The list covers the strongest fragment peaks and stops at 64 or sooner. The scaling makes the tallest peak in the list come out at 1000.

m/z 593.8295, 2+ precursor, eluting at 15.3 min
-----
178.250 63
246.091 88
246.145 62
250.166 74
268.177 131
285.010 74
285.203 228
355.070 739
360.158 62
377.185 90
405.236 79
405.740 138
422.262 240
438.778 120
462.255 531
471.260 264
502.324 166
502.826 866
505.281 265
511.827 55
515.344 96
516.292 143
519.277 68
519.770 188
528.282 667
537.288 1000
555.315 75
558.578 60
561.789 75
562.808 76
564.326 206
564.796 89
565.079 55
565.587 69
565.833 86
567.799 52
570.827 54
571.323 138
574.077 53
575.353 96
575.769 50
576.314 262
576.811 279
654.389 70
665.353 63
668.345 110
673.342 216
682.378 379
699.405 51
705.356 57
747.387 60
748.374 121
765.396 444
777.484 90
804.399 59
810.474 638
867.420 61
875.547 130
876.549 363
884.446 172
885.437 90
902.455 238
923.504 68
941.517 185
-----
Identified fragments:
y2: 246.145
y3: 377.185
y4: 505.281
y5: 668.345
y6: 765.396
y7: 902.455
b2: 285.203
b3: 422.262
b5: 682.378
b6: 810.474
b6++: 405.740
b7: 941.517
b7++: 471.260
b8++: 528.282
y3-NH3: 360.158
y6-NH3: 748.374
y7-NH3: 885.437
b2-NH3: 268.177
b3-NH3: 405.236
b5-NH3: 665.353
b7-H2O: 923.504
b7-H2O++: 462.255
b8-H2O++: 519.277
b8-NH3++: 519.770
internal MN: 246.091
Proposed peptide: KRHPYKMNL
ID confidence: very high
Modified residues: none
Intensity explained: 46%
Cleavages seen: 7 of 8
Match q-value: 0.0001
From protein: PDZ and LIM domain protein 1 (PDLIM1, O00151)
Taxon: Homo sapiens
Observed mass: 1185.644 Da
Order not shown by the fragments: K1-R2

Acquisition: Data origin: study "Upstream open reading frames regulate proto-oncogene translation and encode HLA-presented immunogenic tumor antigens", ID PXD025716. Biological source: Homo sapiens. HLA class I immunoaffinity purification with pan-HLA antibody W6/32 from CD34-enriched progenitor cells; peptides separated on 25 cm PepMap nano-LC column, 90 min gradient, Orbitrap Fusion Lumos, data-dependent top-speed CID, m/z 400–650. Data were acquired on peptides that had not been treated with a protease. Fragmentation | CID.